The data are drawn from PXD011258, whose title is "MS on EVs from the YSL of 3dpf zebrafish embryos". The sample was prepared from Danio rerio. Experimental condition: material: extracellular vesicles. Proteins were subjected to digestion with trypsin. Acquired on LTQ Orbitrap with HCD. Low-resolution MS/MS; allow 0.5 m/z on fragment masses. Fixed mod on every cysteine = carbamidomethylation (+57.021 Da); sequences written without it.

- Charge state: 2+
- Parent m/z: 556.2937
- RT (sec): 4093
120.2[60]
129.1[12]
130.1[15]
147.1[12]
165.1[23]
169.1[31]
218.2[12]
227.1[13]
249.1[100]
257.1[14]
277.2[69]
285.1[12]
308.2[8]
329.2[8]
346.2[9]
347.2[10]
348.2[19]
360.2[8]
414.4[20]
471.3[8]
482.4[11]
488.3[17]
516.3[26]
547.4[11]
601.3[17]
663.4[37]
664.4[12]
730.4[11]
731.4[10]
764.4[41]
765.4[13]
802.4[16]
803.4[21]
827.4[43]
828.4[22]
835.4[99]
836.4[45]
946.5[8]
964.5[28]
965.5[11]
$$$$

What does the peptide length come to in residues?
10 amino acid residues.

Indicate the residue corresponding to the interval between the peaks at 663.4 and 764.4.
The observed gap, 101.0, agrees with the residue mass of threonine (T), 101.0.

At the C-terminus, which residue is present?
Lysine [K].

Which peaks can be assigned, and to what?
y_1 +K (147.1), y_2 +A (218.2), y_3 +Q (346.2), y_5 +GL (516.3), y_6 +F (663.4), y_7 +T (764.4), y_8 +A (835.4), y_9 +E (964.5), b_2 +FE (277.2), b_3 +A (348.2), b_9 (965.5), y_1-H2O (129.1), y_1-NH3 (130.1), y_3-NH3 (329.2), y_9-H2O (946.5), a_2 (249.1), p-H2O(2+) (547.4), y_6 iso1 (664.4), y_7 iso1 (765.4), y_8 iso1 (836.4)

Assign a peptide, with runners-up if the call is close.
FEATFGLQAK
Chance of being right: 99%